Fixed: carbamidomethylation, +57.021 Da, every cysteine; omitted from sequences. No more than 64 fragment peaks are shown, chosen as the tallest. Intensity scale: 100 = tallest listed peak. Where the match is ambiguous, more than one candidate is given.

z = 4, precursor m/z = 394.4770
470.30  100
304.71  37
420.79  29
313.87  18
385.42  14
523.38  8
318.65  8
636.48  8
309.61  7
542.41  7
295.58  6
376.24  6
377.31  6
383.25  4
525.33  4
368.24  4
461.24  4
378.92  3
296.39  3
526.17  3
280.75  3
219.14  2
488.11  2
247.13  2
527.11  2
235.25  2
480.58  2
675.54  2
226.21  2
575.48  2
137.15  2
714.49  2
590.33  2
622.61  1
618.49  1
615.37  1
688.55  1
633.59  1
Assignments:
420.79  y7^2+
470.30  y8^2+ +V
313.87  y8^3+
385.42  y10^3+ +TI
523.38  b5
636.48  b6 +I
318.65  b6^2+
First choice: IK(+8)GDTIVSDK(+8)FEAK(+8) 0.99
Modified residues: a heavy SILAC label on K2, a heavy SILAC label on K10 and a heavy SILAC label on K14; Chemical formula: C51[13C]18H115N11[15N]6O23; Monoisotopic mass: 1573.8778 Da; Error: +0.7 ppm; Share of listed intensity explained: 59%; From protein: DUF5067 domain-containing protein (NWMN_0753, A0A0H3K6U8); Taxon: Staphylococcus aureus; Residues the ladder does not order: I1-D4, S8-K14

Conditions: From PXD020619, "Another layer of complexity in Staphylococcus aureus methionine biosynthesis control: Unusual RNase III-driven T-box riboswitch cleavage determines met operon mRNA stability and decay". The sample was obtained from Staphylococcus aureus subsp. aureus str. Newman. Experimental condition: strain: Newman; material: cells; medium: chemically defined medium without methionine; treatment: methionine addition after methionine deprivation; dose: 10 mM methionine. The proteins were cleaved with trypsin. MS2 resolution: low (0.5 m/z tolerance).